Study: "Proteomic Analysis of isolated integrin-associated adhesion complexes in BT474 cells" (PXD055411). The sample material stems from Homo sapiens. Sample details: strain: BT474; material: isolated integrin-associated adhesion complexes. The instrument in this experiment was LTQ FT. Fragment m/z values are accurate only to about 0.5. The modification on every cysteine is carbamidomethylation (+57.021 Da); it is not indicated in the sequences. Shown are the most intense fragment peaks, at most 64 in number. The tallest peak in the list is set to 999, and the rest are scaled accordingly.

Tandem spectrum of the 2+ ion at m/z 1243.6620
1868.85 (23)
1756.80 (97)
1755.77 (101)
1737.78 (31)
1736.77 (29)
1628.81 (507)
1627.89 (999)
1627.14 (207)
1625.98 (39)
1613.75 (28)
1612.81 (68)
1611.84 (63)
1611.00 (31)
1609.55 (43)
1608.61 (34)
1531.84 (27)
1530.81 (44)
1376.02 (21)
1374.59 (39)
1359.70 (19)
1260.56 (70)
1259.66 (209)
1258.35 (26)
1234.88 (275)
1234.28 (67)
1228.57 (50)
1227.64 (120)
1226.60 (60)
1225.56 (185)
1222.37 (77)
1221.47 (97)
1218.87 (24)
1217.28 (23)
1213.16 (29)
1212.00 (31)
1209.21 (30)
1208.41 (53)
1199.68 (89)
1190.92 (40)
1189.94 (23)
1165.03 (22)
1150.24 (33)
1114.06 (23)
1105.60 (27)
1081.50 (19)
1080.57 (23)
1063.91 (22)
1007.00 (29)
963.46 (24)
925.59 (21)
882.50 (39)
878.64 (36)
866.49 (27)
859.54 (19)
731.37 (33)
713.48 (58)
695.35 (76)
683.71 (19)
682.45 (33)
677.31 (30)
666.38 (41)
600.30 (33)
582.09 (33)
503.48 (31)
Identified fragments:
y_5: 503.48
b_7-H2O: 600.30
y_6: 666.38
b_8-H2O: 713.48
b_8: 731.37
b_9: 859.54
y_8: 866.49
y_16^2: 878.64
y_10: 1080.57
y_10 iso1: 1081.50
b_13-H2O or y_11-H2O: 1225.56
prec-H2O^2: 1234.88
y_15: 1627.89
y_15 iso1: 1628.81
y_16: 1755.77
y_16 iso1: 1756.80
ID: STATISGLKP[+15.9949]GVDYTITVYAVTGR
How sure: confident
PTMs: oxidation on P10
Formula: C110H180N28O37
Precursor error: +1.2 ppm
Share of listed intensity explained: 52%
Backbone bonds with an ion: 6 of 23
Protein: Fibronectin (FN1, P02751)
Residues: 1592-1615
Species: Homo sapiens